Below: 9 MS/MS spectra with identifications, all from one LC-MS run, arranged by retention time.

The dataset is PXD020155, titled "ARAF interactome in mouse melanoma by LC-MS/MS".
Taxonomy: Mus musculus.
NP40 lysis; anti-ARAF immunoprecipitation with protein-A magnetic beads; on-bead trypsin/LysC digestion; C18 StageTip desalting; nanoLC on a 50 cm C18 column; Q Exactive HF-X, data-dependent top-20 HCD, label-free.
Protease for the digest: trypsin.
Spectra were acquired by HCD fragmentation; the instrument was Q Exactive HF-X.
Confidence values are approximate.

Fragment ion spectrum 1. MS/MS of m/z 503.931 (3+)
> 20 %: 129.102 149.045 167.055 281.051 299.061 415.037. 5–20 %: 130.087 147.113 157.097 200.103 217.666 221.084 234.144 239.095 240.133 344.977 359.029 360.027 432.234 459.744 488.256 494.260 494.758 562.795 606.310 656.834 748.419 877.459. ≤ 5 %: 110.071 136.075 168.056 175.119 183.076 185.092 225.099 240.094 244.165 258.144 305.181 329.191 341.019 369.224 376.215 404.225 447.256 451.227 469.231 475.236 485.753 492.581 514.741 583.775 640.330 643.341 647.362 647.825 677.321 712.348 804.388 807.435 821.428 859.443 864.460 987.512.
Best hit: SHRHQGPGGNLPPR [strong, 90%]
Mods: none
Chemical formula: C63H100N26O18
Calculated monoisotopic mass: 1508.7709 Da
Explained intensity: 6%
Neutral mass: 1508.771 Da
Peak annotations:
110.071  H immonium
175.119  y1
225.099  b2
369.224  y3
404.225  y8 2+
488.256  y10-NH3 2+
514.741  b10 2+
643.341  y12 2+
807.435  y8
864.460  y9
Probable co-eluting peptide: KETSLAAASK/2 at m/z 503.28, with y1 147.113, y2 234.144, b2 258.144, y3 305.181, y4 376.215, y5 447.256, y8 748.419, b9 859.443, y9 877.459

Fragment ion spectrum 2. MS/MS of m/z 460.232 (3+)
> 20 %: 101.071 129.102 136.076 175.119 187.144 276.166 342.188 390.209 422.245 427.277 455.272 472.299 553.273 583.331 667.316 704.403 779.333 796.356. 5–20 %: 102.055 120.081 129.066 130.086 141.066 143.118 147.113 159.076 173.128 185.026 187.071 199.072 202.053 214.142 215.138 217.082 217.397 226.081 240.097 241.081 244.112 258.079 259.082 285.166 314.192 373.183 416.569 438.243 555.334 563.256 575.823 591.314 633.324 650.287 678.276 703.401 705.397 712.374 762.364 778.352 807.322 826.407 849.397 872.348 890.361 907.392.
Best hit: RQGLQENYNTR [very strong, 99%]
Mods: none
Chemical formula: C56H91N21O20
Calculated monoisotopic mass: 1377.6749 Da
Explained intensity: 54%
Neutral mass: 1377.674 Da
Peak annotations:
101.071  Q immonium
102.055  E immonium
136.076  Y immonium
175.119  y1
276.166  y2
285.166  b2
314.192  a3
342.188  b3
373.183  y3-NH3
390.209  y3
427.277  a4
438.243  b4-NH3
455.272  b4
553.273  y4
555.334  a5
583.331  b5
650.287  y5-NH3
667.316  y5
712.374  b6
778.352  y6-H2O
779.333  y6-NH3
796.356  y6
907.392  y7-NH3

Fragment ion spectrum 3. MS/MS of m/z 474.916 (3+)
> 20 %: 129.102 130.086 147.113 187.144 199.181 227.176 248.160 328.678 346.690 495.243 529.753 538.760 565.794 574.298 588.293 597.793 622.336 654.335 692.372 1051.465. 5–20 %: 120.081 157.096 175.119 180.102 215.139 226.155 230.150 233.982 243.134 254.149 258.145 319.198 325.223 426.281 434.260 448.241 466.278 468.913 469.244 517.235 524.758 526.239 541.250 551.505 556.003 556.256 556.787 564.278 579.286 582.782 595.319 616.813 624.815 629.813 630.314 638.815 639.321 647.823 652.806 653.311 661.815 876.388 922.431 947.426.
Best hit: RERVDFADSVTK [strong, 90%]
Mods: none
Chemical formula: C60H99N19O21
Calculated monoisotopic mass: 1421.7263 Da
Explained intensity: 42%
Neutral mass: 1421.726 Da
Peak annotations:
120.081  F immonium
129.102  y1-H2O
130.086  y1-NH3
147.113  y1
230.150  y2-H2O
248.160  y2
328.678  b5 2+
434.260  y4
468.913  parent-H2O 3+
469.244  parent-NH3 3+
495.243  b8 2+
529.753  b9-H2O 2+
538.760  b9 2+
579.286  b10-H2O 2+
588.293  b10 2+
624.815  y11-H2O 2+
629.813  b11-H2O 2+
630.314  b11-H2O 2+ M+1
638.815  b11 2+
639.321  b5-NH3
Probable co-eluting peptide: VGTIEDDPEYRK/3 at m/z 474.57, with b2 157.096, b3 258.145, y3 466.278, y4 595.319, y5 692.372, y7 922.431, y8 1051.465

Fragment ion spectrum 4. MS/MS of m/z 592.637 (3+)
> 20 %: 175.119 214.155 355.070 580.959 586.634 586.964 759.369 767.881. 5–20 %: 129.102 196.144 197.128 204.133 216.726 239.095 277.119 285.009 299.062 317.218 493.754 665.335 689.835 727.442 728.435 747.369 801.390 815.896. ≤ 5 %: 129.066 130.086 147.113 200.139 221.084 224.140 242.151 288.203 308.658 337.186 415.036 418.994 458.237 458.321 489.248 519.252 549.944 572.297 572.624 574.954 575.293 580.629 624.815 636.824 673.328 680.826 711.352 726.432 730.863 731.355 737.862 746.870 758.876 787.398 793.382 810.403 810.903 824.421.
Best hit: QIGMGFRPSSTRGPER [strong, 90%]
Mods: none
Chemical formula: C74H122N26O23S
Calculated monoisotopic mass: 1774.8897 Da
Explained intensity: 51%
Neutral mass: 1774.889 Da
Peak annotations:
175.119  y1
214.155  a2
224.140  b2-H2O
242.151  b2
458.237  y4
493.754  y9 2+
586.634  parent-H2O 3+
586.964  parent-NH3 3+
636.824  y11-NH3 2+
665.335  y12-NH3 2+
730.863  y13-NH3 2+
758.876  y14-H2O 2+
759.369  y14-NH3 2+
767.881  y14 2+
801.390  b15 2+
824.421  y15 2+

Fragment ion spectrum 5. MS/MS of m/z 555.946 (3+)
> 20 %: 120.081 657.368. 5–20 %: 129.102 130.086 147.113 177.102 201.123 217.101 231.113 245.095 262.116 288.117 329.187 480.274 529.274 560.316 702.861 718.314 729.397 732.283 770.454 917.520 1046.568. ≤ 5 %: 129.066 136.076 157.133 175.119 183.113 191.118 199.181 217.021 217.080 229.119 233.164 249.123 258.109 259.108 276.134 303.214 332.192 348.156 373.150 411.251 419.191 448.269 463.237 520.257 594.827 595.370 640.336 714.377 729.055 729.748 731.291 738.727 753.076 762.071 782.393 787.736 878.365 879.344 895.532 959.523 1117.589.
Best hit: FNTDAAEFIPQERK [very strong, 99%]
Mods: none
Chemical formula: C74H112N20O24
Calculated monoisotopic mass: 1664.8158 Da
Explained intensity: 62%
Neutral mass: 1664.816 Da
Peak annotations:
120.081  F immonium
129.102  y1-H2O
130.086  y1-NH3
147.113  y1
245.095  b2-NH3
258.109  internal-QE
262.116  b2
288.117  internal-TDA
303.214  y2
329.187  y5 2+
348.156  internal-AEF
419.191  internal-AAEF
560.316  y4
594.827  y10 2+
640.336  y5-NH3
657.368  y5
702.861  y12 2+
732.283  b7-NH3
770.454  y6
878.365  b8-H2O
879.344  b8-NH3
917.520  y7
1046.568  y8
1117.589  y9

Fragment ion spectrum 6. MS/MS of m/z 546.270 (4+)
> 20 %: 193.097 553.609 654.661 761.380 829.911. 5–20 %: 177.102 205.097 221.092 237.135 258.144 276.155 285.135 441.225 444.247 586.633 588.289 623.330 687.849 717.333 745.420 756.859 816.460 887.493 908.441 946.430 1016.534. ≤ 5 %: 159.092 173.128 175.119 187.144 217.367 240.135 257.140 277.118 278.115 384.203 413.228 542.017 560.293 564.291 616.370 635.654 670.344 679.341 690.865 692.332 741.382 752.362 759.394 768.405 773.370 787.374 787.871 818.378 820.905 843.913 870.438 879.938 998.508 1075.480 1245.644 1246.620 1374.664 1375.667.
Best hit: GYGFVHFETQEAAERAIEK [very strong, 99%]
Mods: none
Chemical formula: C98H144N26O31
Calculated monoisotopic mass: 2181.0491 Da
Explained intensity: 76%
Neutral mass: 2181.051 Da
Peak annotations:
177.102  internal-GF-CO
193.097  a2
205.097  internal-GF
221.092  b2
237.135  internal-VH
257.140  internal-HF-CO
258.144  y2-H2O
276.155  y2
277.118  internal-FE
278.115  b3
285.135  internal-HF
384.203  internal-FVH
441.225  internal-GFVH
444.247  y8 2+
542.017  parent-NH3 4+
553.609  y14 3+
564.291  y10-NH3 2+
586.633  y15 3+
616.370  y5
623.330  y11 2+
635.654  y16 3+
654.661  y17 3+
679.341  y12-NH3 2+
687.849  y12 2+
745.420  y6
761.380  y13 2+
816.460  y7
820.905  y14-H2O 2+
829.911  y14 2+
870.438  y15-H2O 2+
887.493  y8
1016.534  y9
1245.644  y11

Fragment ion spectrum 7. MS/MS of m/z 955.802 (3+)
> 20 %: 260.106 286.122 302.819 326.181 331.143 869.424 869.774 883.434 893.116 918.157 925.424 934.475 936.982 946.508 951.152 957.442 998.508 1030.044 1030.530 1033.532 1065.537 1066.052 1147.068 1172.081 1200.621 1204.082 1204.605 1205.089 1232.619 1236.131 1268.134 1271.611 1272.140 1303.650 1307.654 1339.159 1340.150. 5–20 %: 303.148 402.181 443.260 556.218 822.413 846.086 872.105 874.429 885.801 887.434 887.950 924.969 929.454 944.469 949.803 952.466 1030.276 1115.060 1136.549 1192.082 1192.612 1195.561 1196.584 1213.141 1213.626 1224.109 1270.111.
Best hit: GMAAAGNYAWVNRSSM(+15.99)TFLTRQAFAK [strong, 90%]
Mods: oxidation on M16
Chemical formula: C126H193N37O36S2
Calculated monoisotopic mass: 2864.3850 Da
Explained intensity: 41%
Neutral mass: 2864.384 Da
Peak annotations:
260.106  b3
303.148  a4
331.143  b4
402.181  b5
556.218  b7-NH3
893.116  y24 3+
936.982  y16 2+
949.803  parent-H2O 3+
957.442  b18-H2O 2+
1030.044  y17 2+
1065.537  y18 2+
1147.068  y19 2+
1204.082  y20 2+
1224.109  y21-NH3 2+
1232.619  y21 2+
1236.131  y22-CH4SO 2+
1268.134  y22 2+
1303.650  y23 2+
1339.159  y24 2+

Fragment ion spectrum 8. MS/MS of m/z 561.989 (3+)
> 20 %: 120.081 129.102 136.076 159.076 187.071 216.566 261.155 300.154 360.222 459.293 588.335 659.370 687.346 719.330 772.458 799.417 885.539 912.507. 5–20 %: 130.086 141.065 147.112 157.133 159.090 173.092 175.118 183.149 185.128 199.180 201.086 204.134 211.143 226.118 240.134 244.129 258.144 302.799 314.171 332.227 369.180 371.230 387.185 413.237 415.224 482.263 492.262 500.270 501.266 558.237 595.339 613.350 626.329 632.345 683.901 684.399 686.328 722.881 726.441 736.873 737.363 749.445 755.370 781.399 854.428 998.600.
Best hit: DAIEEKIIIAEVVNK [very strong, 99%]
Mods: none
Chemical formula: C75H130N18O25
Calculated monoisotopic mass: 1682.9455 Da
Explained intensity: 67%
Neutral mass: 1682.945 Da
Peak annotations:
129.102  y1-H2O
130.086  y1-NH3
147.112  y1
157.133  internal-AI-CO
159.076  a2
173.092  internal-AE-CO
185.128  internal-AI
187.071  b2
201.086  internal-AE
240.134  internal-EK-H2O
244.129  y2-NH3
258.144  internal-EK
261.155  y2
300.154  b3
314.171  internal-AIE
360.222  y3
371.230  internal-EKI
387.185  internal-EEK
413.237  internal-IAEV
459.293  y4
500.270  internal-IEEK
558.237  b5
588.335  y5
659.370  y6
683.901  y12-H2O 2+
684.399  y12-NH3 2+
686.328  b6
749.445  y13 2+
772.458  y7
781.399  b7-H2O
799.417  b7
885.539  y8
912.507  b8

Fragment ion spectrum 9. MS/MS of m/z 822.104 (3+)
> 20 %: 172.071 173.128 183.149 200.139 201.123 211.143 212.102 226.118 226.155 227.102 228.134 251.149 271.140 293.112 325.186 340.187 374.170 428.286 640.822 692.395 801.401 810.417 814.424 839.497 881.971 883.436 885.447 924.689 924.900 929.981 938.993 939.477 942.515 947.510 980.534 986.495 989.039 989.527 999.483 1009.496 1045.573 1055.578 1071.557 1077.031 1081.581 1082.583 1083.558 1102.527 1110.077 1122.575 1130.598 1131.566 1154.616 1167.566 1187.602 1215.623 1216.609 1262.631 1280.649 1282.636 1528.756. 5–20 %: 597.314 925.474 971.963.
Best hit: LPKGPSENGELSAPLELGSLVNGVS [strong, 90%]
Mods: none
Chemical formula: C107H178N28O38
Calculated monoisotopic mass: 2463.2857 Da
Explained intensity: 20%
Neutral mass: 2463.290 Da
Peak annotations:
183.149  a2
211.143  b2
640.822  b13 2+
801.401  b16-H2O 2+
810.417  b16 2+
929.981  b19-H2O 2+
938.993  b19 2+
1009.496  b10
1122.575  b11
1130.598  b23 2+
1262.631  b13-H2O
1280.649  b13